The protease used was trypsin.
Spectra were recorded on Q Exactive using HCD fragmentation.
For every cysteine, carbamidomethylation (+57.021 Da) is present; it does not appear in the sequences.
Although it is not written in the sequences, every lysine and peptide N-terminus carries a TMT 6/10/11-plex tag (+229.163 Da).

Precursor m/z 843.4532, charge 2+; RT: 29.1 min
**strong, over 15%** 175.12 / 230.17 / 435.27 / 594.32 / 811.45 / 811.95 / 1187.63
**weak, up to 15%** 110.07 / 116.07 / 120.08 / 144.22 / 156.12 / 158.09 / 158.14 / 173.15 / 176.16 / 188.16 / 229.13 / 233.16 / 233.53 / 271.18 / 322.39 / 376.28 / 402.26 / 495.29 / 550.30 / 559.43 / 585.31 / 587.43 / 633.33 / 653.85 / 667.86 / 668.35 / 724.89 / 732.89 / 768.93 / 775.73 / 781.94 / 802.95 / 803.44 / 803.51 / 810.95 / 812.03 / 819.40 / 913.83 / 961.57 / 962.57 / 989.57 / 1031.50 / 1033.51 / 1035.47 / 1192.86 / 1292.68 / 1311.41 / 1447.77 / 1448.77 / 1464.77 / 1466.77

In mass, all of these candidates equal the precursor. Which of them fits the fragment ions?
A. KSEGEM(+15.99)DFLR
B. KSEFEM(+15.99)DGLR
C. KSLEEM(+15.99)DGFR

(A)

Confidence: firm
Matched peaks:
imm. F: 120.08
y1-17: 158.09
y1: 175.12
whole tag: 230.17
y2-17: 271.18
y3: 435.27
b5(2+): 495.29
y4: 550.30
a1: 559.43
b1: 587.43
y5-64: 633.33
b3: 803.51
p-64(2+): 811.45
p-64(2+)+i: 811.95
y7-64: 819.40
a5: 961.57
a5+i: 962.57
b5: 989.57
y9-64: 1035.47
b7-64: 1187.63